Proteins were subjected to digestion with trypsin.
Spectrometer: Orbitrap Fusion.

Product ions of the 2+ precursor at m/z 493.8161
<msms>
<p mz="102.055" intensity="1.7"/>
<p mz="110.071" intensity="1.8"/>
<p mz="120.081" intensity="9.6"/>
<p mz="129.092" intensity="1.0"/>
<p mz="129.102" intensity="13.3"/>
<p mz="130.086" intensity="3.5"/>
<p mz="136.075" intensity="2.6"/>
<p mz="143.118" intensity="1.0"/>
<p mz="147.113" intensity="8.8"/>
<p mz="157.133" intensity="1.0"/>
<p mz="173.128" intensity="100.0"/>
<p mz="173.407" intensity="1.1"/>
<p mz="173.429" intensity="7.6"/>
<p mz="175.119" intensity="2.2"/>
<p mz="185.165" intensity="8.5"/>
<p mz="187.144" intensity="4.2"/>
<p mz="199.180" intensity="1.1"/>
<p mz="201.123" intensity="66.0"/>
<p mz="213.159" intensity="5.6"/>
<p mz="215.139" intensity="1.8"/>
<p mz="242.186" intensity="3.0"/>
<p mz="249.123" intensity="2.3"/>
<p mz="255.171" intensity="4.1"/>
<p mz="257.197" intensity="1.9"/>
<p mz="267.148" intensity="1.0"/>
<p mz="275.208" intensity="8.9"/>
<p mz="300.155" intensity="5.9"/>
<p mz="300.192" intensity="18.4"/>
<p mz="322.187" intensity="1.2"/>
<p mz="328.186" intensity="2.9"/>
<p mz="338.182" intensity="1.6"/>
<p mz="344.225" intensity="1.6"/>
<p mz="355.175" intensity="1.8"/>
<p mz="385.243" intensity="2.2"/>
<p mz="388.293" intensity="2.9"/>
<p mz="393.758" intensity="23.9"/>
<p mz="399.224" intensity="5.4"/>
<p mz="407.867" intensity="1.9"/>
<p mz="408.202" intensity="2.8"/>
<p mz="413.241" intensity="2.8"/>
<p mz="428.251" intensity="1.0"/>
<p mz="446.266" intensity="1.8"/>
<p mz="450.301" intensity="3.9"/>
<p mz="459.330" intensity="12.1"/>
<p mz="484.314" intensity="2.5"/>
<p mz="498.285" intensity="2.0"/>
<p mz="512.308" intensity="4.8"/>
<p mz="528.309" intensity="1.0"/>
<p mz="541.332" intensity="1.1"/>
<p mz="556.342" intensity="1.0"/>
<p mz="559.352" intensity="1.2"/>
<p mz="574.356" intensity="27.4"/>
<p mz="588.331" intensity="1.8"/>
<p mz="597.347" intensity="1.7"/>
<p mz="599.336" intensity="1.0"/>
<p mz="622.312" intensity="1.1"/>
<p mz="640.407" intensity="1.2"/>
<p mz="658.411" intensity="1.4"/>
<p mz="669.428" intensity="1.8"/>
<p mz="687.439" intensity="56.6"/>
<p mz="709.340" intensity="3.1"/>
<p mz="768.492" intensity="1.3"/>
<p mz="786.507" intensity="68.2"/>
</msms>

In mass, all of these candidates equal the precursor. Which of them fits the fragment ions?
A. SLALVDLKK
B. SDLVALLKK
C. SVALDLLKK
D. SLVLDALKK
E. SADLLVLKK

Pick D, SLVLDALKK. The number of matched b and y ions is 10 for A, 5 for B, 5 for C, 13 for D and 5 for E.

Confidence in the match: very strong, 99%
Fragment assignments: 129.102 is y1-H2O, 130.086 is y1-NH3, 147.113 is y1, 173.128 is a2, 185.165 is internal-LV-CO, 201.123 is b2, 213.159 is internal-LV, 242.186 is internal-LK, 257.197 is y2-H2O, 275.208 is y2, 300.155 is internal-LDA, 300.192 is b3, 328.186 is internal-VLD, 344.225 is y6(2+), 385.243 is y7-NH3(2+), 388.293 is y3, 393.758 is y7(2+), 399.224 is internal-VLDA, 413.241 is internal-LDAL, 428.251 is internal-DALK, 450.301 is y8(2+), 459.330 is y4, 556.342 is y5-H2O, 574.356 is y5, 599.336 is b6, 669.428 is y6-H2O, 687.439 is y6, 768.492 is y7-H2O, 786.507 is y7